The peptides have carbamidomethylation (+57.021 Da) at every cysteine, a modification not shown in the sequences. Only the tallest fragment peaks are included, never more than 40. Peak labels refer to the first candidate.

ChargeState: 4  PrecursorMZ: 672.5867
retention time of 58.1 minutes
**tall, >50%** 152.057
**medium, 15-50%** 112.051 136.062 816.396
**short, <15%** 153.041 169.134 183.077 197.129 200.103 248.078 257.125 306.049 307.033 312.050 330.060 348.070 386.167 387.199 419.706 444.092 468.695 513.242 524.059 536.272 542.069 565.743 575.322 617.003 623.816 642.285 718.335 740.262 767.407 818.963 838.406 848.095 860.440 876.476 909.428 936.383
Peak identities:
- 257.125: y5-H3PO4 2+
- 387.199: y3
- 419.706: y8-H3PO4 2+
- 468.695: y8 2+
- 513.242: y5-H3PO4
- 617.003: b18 3+
- 642.285: y6-H3PO4
- 740.262: y6
- 838.406: b24 3+
- 876.476: b17 2+
- 936.383: y8
Top hit: DPTQKPSPHPVKPLSAAPVEGS[+79.9663]PDR - 90%
Theoretical neutral mass: 2686.3116 Da; Precursor error: +2.3 ppm; Matched intensity: 12%; Backbone bonds with an ion: 5 of 24; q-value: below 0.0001; Protein's organism: Homo sapiens; Neutral mass: 2686.318 Da; Order not shown by the fragments: D1-A17, E20-S22, P23-D24

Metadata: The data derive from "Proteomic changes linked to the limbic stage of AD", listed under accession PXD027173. Sample origin: Homo sapiens. Sample details: material: brain tissue, entorhinal cortex; clinical group: Alzheimer's disease (Braak stage III-IV); extract: Fe(III)-IMAC phosphopeptide enrichment. Cleavage enzyme: trypsin. These are HCD spectra acquired on Q Exactive HF.